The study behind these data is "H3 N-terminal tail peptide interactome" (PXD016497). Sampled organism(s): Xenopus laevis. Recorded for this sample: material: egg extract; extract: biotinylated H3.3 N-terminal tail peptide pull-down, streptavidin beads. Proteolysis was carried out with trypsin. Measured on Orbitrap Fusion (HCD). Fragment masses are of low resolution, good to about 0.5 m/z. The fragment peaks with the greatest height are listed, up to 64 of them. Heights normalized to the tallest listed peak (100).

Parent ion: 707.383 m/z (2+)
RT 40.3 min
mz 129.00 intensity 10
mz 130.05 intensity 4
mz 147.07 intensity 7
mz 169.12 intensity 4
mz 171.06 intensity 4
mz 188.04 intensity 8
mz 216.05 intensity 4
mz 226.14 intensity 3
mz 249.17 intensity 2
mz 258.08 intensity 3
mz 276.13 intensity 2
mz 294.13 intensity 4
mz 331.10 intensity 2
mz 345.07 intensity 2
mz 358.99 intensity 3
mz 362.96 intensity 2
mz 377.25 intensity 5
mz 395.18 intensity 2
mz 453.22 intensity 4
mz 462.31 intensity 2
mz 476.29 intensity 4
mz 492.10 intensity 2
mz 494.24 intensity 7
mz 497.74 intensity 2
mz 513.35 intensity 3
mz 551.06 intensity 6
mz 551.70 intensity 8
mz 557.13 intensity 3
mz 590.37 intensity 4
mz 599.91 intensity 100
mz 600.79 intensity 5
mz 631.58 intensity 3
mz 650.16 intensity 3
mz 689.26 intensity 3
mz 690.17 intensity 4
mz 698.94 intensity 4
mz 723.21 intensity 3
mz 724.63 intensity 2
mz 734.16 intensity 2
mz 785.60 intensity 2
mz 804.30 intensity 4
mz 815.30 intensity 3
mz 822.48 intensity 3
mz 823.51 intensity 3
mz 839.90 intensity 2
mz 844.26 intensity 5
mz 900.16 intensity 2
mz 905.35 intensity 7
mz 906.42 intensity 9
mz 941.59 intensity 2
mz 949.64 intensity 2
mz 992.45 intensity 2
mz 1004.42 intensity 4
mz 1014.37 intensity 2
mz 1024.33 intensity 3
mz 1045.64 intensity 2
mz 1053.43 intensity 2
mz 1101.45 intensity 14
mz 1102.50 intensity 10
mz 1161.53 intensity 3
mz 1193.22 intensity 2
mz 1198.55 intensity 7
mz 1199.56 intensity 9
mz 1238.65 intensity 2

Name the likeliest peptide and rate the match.
* NTPPVTSLQVTEK (prob. 99%)

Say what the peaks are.
129.00: y1-H2O
147.07: y1
188.04: a2
216.05: b2
258.08: y2-H2O
276.13: y2
377.25: y3
453.22: y8++
476.29: y4
492.10: b5-NH3
599.91: y11++
804.30: y7
905.35: y8
1004.42: y9
1101.45: y10
1102.50: y10 13C
1198.55: y11